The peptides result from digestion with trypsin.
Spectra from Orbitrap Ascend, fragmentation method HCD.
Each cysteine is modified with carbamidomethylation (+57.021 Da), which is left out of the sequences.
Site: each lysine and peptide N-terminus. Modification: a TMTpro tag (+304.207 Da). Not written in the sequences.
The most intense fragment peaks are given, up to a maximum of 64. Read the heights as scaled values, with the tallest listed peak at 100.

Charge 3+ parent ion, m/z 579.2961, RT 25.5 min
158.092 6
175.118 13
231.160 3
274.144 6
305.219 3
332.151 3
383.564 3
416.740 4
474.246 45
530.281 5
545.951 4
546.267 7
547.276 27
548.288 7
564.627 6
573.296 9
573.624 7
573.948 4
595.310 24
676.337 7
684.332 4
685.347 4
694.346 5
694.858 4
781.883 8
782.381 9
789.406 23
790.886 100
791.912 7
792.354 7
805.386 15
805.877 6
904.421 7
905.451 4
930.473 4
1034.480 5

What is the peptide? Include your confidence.
RQNEDIEPTSSR (near certain)

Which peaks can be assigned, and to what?
158.092 (y1-NH3); 175.118 (y1); 231.160 (b1²⁺); 274.144 (y5²⁺); 332.151 (y3-NH3); 416.740 (b4²⁺); 474.246 (b5²⁺); 547.276 (y5); 573.296 (precursor-H2O³⁺); 573.624 (precursor-NH3³⁺); 595.310 (b7²⁺); 676.337 (y6); 685.347 (b9-H2O²⁺); 789.406 (y7); 904.421 (y8); 930.473 (b5-NH3)